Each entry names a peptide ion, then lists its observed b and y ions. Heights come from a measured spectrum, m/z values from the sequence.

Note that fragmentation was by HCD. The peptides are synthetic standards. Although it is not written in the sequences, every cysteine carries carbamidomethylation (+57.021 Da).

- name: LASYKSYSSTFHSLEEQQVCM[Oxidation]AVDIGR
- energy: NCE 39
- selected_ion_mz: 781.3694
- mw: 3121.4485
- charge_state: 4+
|No.|peak_mz|relative abundance|label|
|-----|-----|-----|-----|
|1|345.224|1000|y3|
|2|175.119|612|y1|
|3|630.357|452|y6|
|4|460.251|374|y4|
|5|185.128|304|b2|
|6|559.320|295|y5|
|7|232.140|202|y2|
|8|272.160|195|b3|
|9|937.423|181|y8|
|10|730.346|172|b13(2+)|
|11|777.392|169|y7|
|12|851.410|160|b15(2+)|
|13|686.830|105|b12(2+)|
|14|1235.594|85|b11|
|15|1088.526|81|b10|
|16|650.351|76|b6|
|17|1036.491|73|y9|
|18|915.931|69|b16(2+)|
|19|469.215|68|y8(2+)|
|20|280.164|63|y5(2+)|
|21|786.888|53|b14(2+)|
|22|563.319|51|b5|
|23|435.224|43|b4|

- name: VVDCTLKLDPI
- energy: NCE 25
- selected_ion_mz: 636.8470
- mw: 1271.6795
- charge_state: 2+
|No.|peak_mz|relative abundance|label|
|-----|-----|-----|-----|
|1|229.155|1000|y2|
|2|1044.539|835|b9|
|3|1074.550|657|y9|
|4|199.144|305|b2|
|5|929.512|149|b8|
|6|344.182|143|y3|
|7|959.523|115|y8|
|8|314.171|109|b3|
|9|799.492|100|y7|
|10|585.361|100|y5|
|11|522.773|95|b9(2+)|
|12|698.445|83|y6|
|13|1173.618|72|y10|
|14|587.313|59|y10(2+)|
|15|571.300|52|b10(2+)|
|16|480.265|49|y8(2+)|

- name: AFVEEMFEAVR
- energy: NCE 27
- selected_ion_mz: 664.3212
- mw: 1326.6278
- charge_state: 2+
|No.|peak_mz|relative abundance|label|
|-----|-----|-----|-----|
|1|1010.461|1000|y8|
|2|219.113|846|b2|
|3|881.419|727|y7|
|4|1109.530|608|y9|
|5|752.376|419|y6|
|6|621.336|359|y5|
|7|318.181|236|b3|
|8|474.267|193|y4|
|9|345.224|134|y3|
|10|175.119|118|y1|
|11|555.268|79|y9(2+)|
|12|447.224|78|b4|
|13|274.187|58|y2|
|14|576.266|47|b5|
|15|707.307|40|b6|

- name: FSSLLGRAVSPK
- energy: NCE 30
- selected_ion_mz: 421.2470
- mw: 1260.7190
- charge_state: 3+
|No.|peak_mz|relative abundance|label|
|-----|-----|-----|-----|
|1|557.833|1000|y11(2+)|
|2|514.317|711|y10(2+)|
|3|244.166|374|y2|
|4|147.113|363|y1|
|5|470.801|175|y9(2+)|
|6|827.510|154|y8|
|7|414.259|150|y8(2+)|
|8|714.426|147|y7|
|9|331.198|144|y3|
|10|235.108|95|b2|

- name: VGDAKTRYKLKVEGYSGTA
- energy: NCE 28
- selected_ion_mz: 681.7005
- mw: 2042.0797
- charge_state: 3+
|No.|peak_mz|relative abundance|label|
|-----|-----|-----|-----|
|1|926.999|1000|b17(2+)|
|2|854.973|545|b15(2+)|
|3|191.103|512|y2|
|4|898.489|476|b16(2+)|
|5|977.523|291|b18(2+)|
|6|744.930|183|b13(2+)|
|7|972.513|174|y18(2+)|
|8|272.124|131|b3|
|9|680.409|118|b12(2+)|
|10|248.124|110|y3|
|11|630.875|104|b11(2+)|
|12|886.489|96|y16(2+)|
|13|510.285|91|b9(2+)|
|14|944.002|86|y17(2+)|
|15|773.441|86|b14(2+)|
|16|157.097|63|b2|
|17|335.156|58|y4|
|18|566.827|56|b10(2+)|
|19|850.970|53|y15(2+)|
|20|343.161|46|b4|
|21|786.923|46|y14(2+)|
|22|728.405|44|b7|
|23|471.256|33|b5|
|24|736.399|29|y13(2+)|
|25|911.447|24|y9|
|26|364.706|24|b7(2+)|
|27|1132.647|23|b10|
|28|1019.563|20|b9|
|29|555.241|18|y6|
|30|572.304|18|b6|
|31|446.238|18|b8(2+)|

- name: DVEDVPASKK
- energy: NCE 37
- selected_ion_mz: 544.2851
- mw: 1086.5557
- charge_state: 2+
|No.|peak_mz|relative abundance|label|
|-----|-----|-----|-----|
|1|530.330|1000|y5|
|2|873.468|510|y8|
|3|215.103|479|b2|
|4|629.398|311|y6|
|5|744.425|253|y7|
|6|459.172|156|b4|
|7|362.240|147|y3|
|8|344.145|112|b3|
|9|147.113|106|y1|
|10|275.208|90|y2|
|11|433.277|63|y4|
|12|265.668|57|y5(2+)|
|13|437.237|12|y8(2+)|
|14|486.772|9|y9(2+)|
|15|315.203|8|y6(2+)|

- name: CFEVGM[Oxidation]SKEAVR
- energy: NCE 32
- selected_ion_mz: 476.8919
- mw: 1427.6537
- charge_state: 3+
|No.|peak_mz|relative abundance|label|
|-----|-----|-----|-----|
|1|447.229|1000|y8(2+)|
|2|496.763|760|y9(2+)|
|3|561.285|678|y10(2+)|
|4|474.267|587|y4|
|5|689.394|519|y6|
|6|175.119|411|y1|
|7|634.819|312|y11(2+)|
|8|308.106|238|b2|
|9|437.149|235|b3|
|10|602.362|231|y5|
|11|893.451|224|y8|
|12|345.224|213|y3|
|13|418.718|169|y7(2+)|
|14|274.187|70|y2|
|15|836.429|68|y7|
|16|992.519|57|y9|
|17|301.685|25|y5(2+)|

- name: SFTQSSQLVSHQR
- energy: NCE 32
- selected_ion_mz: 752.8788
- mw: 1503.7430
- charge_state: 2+
|No.|peak_mz|relative abundance|label|
|-----|-----|-----|-----|
|1|1041.544|1000|y9|
|2|527.268|726|y4|
|3|954.512|510|y8|
|4|635.829|479|y11(2+)|
|5|626.337|457|y5|
|6|235.108|414|b2|
|7|739.421|369|y6|
|8|1169.602|344|y10|
|9|867.480|282|y7|
|10|303.178|212|y2|
|11|440.236|209|y3|
|12|1270.650|178|y11|
|13|336.155|141|b3|
|14|175.119|119|y1|
|15|521.275|73|y9(2+)|
|16|585.305|62|y10(2+)|
|17|879.421|47|b8|

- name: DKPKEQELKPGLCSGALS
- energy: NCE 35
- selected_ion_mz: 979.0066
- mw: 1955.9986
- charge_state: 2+
|No.|peak_mz|relative abundance|label|
|-----|-----|-----|-----|
|1|861.413|1000|y9|
|2|857.446|516|y16(2+)|
|3|1096.600|262|b9|
|4|869.943|257|b16(2+)|
|5|968.505|250|b8|
|6|989.508|217|y10|
|7|926.485|199|b17(2+)|
|8|726.378|195|b6|
|9|921.493|168|y17(2+)|
|10|855.421|166|b7|
|11|244.129|136|b2|
|12|598.320|112|b5|
|13|219.134|101|y2|
|14|1102.593|100|y11|
|15|469.277|80|b4|
|16|594.255|77|y6|
|17|834.425|74|b15(2+)|
|18|762.398|64|b13(2+)|
|19|805.914|54|b14(2+)|
|20|1359.694|53|y13|
|21|808.919|50|y15(2+)|
|22|341.182|43|b3|
|23|1231.635|42|y12|
|24|1488.736|33|y14|
|25|682.383|27|b12(2+)|
|26|1363.758|27|b12|
|27|434.225|21|y5|
|28|680.350|19|y13(2+)|

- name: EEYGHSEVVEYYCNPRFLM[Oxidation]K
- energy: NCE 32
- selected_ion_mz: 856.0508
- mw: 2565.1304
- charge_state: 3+
|No.|peak_mz|relative abundance|label|
|-----|-----|-----|-----|
|1|931.379|1000|b8|
|2|1159.490|878|b10|
|3|1081.528|802|y8|
|4|807.455|795|y6|
|5|259.092|731|b2|
|6|1030.448|590|b9|
|7|921.497|547|y7|
|8|147.113|541|y1|
|9|975.958|502|y15(2+)|
|10|1244.591|490|y9|
|11|616.236|476|b5|
|12|294.148|470|y2|
|13|1322.554|417|b11|
|14|832.311|412|b7|
|15|704.331|339|y10(2+)|
|16|1044.488|318|y16(2+)|
|17|703.268|313|b6|
|18|622.799|308|y9(2+)|
|19|404.231|298|y6(2+)|
|20|580.249|286|b10(2+)|
|21|541.268|222|y8(2+)|
|22|1407.655|217|y10|
|23|818.387|201|y12(2+)|
|24|867.921|182|y13(2+)|
|25|1072.998|169|y17(2+)|
|26|515.727|157|b9(2+)|
|27|1137.002|155|b18(2+)|
|28|768.852|98|y11(2+)|
|29|1485.617|94|b12|
|30|461.252|91|y7(2+)|
|31|1080.460|87|b17(2+)|
|32|407.232|59|y3|
|33|710.402|55|y5|

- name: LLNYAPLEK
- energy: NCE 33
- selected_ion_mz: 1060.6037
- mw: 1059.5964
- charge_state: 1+
|No.|peak_mz|relative abundance|label|
|-----|-----|-----|-----|
|1|486.292|1000|y4|
|2|341.218|193|b3|
|3|557.329|162|y5|
|4|276.155|150|y2|
|5|575.319|57|b5|
|6|504.282|56|b4|
|7|389.239|54|y3|
|8|227.175|50|b2|
|9|720.393|46|y6|
|10|834.436|41|y7|
|11|672.372|18|b6|
|12|147.113|14|y1|
|13|947.520|11|y8|
|14|914.498|9|b8|
|15|785.456|6|b7|

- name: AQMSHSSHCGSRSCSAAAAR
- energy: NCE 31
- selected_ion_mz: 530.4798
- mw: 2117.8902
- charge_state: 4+
|No.|peak_mz|relative abundance|label|
|-----|-----|-----|-----|
|1|640.605|1000|y18(3+)|
|2|596.925|356|y17(3+)|
|3|522.228|278|y15(3+)|
|4|627.277|242|y12(2+)|
|5|200.103|238|b2|
|6|567.915|195|y16(3+)|
|7|782.839|132|y15(2+)|
|8|547.262|122|y11(2+)|
|9|739.323|84|y14(2+)|
|10|695.807|44|y13(2+)|
|11|683.292|41|y19(3+)|
|12|464.207|36|y13(3+)|